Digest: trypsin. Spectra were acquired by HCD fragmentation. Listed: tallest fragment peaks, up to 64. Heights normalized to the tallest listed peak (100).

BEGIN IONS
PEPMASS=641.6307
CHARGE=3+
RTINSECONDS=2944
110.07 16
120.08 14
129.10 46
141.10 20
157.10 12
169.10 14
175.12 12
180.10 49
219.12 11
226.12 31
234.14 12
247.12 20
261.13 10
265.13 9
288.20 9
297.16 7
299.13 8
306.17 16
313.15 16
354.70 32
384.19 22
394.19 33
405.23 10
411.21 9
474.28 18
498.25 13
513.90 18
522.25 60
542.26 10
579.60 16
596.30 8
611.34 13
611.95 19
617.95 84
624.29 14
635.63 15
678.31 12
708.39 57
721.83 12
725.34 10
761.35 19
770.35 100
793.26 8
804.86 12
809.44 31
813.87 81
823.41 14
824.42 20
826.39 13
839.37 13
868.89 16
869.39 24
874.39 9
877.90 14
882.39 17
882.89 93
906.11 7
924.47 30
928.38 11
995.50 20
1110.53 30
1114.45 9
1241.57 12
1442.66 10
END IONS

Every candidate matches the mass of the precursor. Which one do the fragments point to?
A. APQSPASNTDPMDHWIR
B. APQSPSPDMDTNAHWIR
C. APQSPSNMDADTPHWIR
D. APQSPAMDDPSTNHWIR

Best fit: C
Matched b and y ions stand at 13 for A, 14 for B, 25 for C and 13 for D.

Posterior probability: 0.99
Ion assignments: y_1 175.12; y_2 288.20; y_3 474.28; y_4 611.34; y_4(2+) 306.17; y_5 708.39; y_5(2+) 354.70; y_6 809.44; y_6(2+) 405.23; y_7 924.47; y_8 995.50; y_8(2+) 498.25; y_9 1110.53; y_10 1241.57; y_11(2+) 678.31; y_12 1442.66; y_12(2+) 721.83; y_13(2+) 770.35; y_14(2+) 813.87; y_15(2+) 877.90; y_16(3+) 617.95; b_2 169.10; b_3 297.16; b_4 384.19; b_9 928.38; b_11 1114.45; y_13-H2O(2+) 761.35; y_14-H2O(2+) 804.86; y_15-H2O(2+) 868.89; y_15-NH3(2+) 869.39; a_2 141.10; p-H2O(3+) 635.63; int PQ 226.12; int PSN 299.13; int PQS 313.15; int TPHW 522.25; H immonium 110.07